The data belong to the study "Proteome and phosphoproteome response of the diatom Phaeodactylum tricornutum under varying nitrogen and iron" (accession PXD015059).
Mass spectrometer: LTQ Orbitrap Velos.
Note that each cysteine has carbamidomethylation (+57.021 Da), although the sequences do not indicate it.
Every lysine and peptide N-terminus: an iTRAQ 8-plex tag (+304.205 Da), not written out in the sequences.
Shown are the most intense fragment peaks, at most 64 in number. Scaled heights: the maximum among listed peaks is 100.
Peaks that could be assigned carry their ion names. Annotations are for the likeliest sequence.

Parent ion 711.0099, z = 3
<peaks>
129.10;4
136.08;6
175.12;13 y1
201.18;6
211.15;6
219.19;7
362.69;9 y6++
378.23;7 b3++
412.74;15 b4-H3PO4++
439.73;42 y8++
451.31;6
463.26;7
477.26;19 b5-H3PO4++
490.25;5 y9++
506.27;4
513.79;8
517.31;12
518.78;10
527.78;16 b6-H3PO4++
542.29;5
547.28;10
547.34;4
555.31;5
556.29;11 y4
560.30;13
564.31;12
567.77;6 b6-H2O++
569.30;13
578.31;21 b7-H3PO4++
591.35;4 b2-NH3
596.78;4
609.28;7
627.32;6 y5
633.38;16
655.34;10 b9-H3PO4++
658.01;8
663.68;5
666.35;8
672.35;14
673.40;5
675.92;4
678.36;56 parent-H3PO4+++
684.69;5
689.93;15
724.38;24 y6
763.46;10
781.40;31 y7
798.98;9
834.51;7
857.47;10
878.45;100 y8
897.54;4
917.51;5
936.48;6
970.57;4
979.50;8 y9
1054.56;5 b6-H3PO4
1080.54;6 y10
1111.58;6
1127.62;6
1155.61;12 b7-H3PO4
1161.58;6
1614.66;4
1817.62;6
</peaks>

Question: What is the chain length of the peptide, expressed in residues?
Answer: 15 amino acid residues.

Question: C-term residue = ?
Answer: Arginine, symbol R.

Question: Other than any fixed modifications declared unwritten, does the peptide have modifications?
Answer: Affirmative: phosphorylation on S4.

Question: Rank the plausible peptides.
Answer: RFFS(ph)ETTPGPASFFR - confident, 99%

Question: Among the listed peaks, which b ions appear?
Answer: b3.

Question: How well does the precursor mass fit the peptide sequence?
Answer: Since the calculated m/z is 711.0154, the error works out to -7.7 ppm.